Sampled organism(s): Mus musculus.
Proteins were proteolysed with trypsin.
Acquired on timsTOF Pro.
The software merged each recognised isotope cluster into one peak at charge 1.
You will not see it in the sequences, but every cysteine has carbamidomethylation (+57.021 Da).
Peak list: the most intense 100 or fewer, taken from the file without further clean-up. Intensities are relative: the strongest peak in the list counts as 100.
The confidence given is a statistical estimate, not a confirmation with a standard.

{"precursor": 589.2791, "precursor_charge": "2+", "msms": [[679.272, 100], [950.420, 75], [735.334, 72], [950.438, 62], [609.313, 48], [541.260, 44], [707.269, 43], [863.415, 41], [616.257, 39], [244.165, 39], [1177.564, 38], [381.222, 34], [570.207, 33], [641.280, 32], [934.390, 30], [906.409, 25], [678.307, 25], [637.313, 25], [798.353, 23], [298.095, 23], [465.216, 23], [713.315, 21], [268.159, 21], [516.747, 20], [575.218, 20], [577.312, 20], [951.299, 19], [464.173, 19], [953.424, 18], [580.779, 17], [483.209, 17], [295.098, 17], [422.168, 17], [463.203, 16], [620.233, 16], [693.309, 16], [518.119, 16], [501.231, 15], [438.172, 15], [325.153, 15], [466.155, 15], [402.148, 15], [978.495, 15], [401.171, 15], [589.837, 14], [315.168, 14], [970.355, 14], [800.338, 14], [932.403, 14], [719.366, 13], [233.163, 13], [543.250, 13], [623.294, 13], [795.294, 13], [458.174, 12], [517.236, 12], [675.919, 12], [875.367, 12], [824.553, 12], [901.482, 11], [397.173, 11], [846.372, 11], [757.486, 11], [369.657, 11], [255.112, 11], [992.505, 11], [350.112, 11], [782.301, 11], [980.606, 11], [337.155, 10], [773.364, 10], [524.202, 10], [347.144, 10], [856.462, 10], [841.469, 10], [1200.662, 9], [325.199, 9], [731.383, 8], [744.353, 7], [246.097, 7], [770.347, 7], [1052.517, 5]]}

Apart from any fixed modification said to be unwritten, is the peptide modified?
No, nothing to report.

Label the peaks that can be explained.
- y2, 244.165
- y3, 381.222
- y4, 541.260
- y5, 678.307
- y6, 735.334
- y8, 950.420
- b4, 315.168
- b7, 637.313
- b9, 934.390
- y7-NH3, 846.372
- y8-H2O, 932.403
- y9-NH3 2+, 516.747
- a7, 609.313

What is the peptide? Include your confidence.
GAVSQGHCHPK
Assignment confidence: confident, 99%

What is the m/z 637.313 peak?
The m/z 637.313 peak is b7, meaning the first 7 residues (GAVSQGH), charge 1+.